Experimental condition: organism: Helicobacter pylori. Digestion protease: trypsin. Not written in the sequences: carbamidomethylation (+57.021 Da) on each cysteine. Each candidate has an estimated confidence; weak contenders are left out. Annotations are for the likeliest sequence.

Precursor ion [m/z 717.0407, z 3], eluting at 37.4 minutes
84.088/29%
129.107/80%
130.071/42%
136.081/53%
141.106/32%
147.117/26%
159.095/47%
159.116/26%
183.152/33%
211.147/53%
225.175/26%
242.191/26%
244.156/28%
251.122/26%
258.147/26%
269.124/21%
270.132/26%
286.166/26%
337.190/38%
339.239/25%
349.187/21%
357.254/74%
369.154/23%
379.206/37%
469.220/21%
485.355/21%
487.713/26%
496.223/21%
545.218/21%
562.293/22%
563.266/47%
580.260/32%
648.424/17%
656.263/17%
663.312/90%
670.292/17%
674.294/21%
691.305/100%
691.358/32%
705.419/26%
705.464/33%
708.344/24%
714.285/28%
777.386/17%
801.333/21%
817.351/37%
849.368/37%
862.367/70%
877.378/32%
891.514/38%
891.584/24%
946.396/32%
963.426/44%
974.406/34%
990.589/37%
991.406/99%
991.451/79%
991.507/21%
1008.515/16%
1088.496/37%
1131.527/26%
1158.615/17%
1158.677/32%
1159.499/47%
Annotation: 147.117 -> y1+ +K, 357.254 -> y3+ +PI, 485.355 -> y4+ +K, 648.424 -> y5+ +Y, 705.419 -> y6+ +G, 891.514 -> y8+ +SV, 990.589 -> y9+ +V, 1158.677 -> y11+ +PA, 563.266 -> b4+, 691.305 -> b5+ +Q, 877.378 -> b6+ +W, 991.451 -> b7+ +N, 496.223 -> b7++, 1088.496 -> b8+ +P, 1159.499 -> b9+ +A, 580.260 -> b9++, 339.239 -> y3-H2O+, 269.124 -> b2-NH3+, 674.294 -> b5-NH3+, 974.406 -> b7-NH3+, 487.713 -> b7-NH3++, 258.147 -> a2+, 663.312 -> a5+, 963.426 -> a7+, 1131.527 -> a9+, 349.187 -> int(GYK), 469.220 -> int(WNPA)
Putative peptide: ERYNQWNPAVSVGYKPIK, probability 99%
Formula: C99H149N27O27
Calculated monoisotopic mass: 2148.1116 Da
Share of listed intensity explained: 45%
Backbone bonds with an ion: 12 of 17
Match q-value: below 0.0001
Precursor neutral mass: 2148.100 Da
Residues the ladder does not order: E1-N4, S11-V12, P16-I17